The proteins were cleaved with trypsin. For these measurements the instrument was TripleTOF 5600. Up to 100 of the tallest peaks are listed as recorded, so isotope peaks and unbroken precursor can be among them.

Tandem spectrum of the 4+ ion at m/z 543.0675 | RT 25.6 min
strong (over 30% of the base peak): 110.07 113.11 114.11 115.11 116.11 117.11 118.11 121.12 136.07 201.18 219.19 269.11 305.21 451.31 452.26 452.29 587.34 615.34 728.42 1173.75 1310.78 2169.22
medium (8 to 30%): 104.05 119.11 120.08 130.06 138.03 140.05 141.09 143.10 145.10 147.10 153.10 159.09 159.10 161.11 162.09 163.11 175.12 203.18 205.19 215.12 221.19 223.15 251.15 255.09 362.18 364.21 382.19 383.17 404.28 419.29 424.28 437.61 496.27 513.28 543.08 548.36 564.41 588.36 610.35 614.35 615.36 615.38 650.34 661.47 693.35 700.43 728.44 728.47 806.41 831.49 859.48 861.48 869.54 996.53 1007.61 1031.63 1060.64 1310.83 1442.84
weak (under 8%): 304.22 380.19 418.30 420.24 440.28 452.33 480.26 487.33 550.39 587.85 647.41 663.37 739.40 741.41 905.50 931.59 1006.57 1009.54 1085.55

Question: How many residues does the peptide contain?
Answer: 12 residues.

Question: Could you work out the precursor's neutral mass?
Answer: Neutral mass: 2168.241 Da; formula: (m/z − 1.00728) × 4.

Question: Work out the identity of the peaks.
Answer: 451.31 is y1+ | 564.41 is y2+ | 931.59 is y5+ | 1060.64 is y6+ | 1310.78 is y8+ | 437.61 is y8+++ | 452.29 is b1+ | 615.34 is b2+ | 728.42 is b3+ | 859.48 is b4+ | 996.53 is b5+ | 424.28 is a1+ | 587.34 is a2+ | 700.43 is a3+ | 382.19 is internal-IMH | 104.05 is M immonium | 110.07 is H immonium | 136.07 is Y immonium | 305.21 is cleaved tag | 113.11 is tag reporter | 114.11 is tag reporter | 115.11 is tag reporter | 116.11 is tag reporter | 117.11 is tag reporter | 118.11 is tag reporter | 119.11 is tag reporter | 121.12 is tag reporter

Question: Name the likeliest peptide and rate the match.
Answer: (itraq8)-FYIMHIENRPLK(itraq8) 0.99

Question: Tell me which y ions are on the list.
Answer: y1, y2, y5, y6 and y8.